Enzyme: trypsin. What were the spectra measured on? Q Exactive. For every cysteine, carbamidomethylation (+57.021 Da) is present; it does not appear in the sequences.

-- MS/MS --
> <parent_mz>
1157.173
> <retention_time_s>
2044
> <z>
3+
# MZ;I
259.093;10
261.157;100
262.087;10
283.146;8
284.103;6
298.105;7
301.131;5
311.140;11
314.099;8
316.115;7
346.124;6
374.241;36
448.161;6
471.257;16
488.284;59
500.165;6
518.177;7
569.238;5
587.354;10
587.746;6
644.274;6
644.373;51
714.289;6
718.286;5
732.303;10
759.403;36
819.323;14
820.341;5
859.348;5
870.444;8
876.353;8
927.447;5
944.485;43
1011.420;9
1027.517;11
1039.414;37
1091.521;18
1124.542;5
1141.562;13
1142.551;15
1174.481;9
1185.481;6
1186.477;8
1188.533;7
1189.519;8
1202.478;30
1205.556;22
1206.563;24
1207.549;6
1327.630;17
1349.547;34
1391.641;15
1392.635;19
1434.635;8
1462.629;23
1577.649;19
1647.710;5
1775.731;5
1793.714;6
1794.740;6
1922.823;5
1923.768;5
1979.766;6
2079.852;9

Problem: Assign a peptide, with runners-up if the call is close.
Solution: YDQTSHSGYYFIDSEEGVWNM[Oxidation]GQDGVNLGGK 0.99

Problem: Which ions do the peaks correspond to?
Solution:
261.157: y3
374.241: y4
488.284: y5
587.354: y6
644.373: y7
759.403: y8
944.485: y10
1091.521: y11
1205.556: y12
1391.641: y13
732.303: b6
819.323: b7
876.353: b8
1039.414: b9
1202.478: b10
1349.547: b11
1462.629: b12
1577.649: b13
1793.714: b15
471.257: y5-17
870.444: y9-17
927.447: y10-17
1027.517: y11-64
1141.562: y12-64
1188.533: y12-17
1207.549: y22-17^2
714.289: b6-18
1775.731: b15-18
1011.420: a9
1174.481: a10
1434.635: a12
259.093: int(EE)
262.087: int(NM[Oxidation])
283.146: int(YF-28)
298.105: int(EEG-18)
301.131: int(WN)
311.140: int(YF)
316.115: int(EEG)
346.124: int(SEE)
1206.563: y12 iso1
1392.635: y13 iso1

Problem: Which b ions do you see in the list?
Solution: b6, b7, b8, b9, b10, b11, b12, b13 and b15.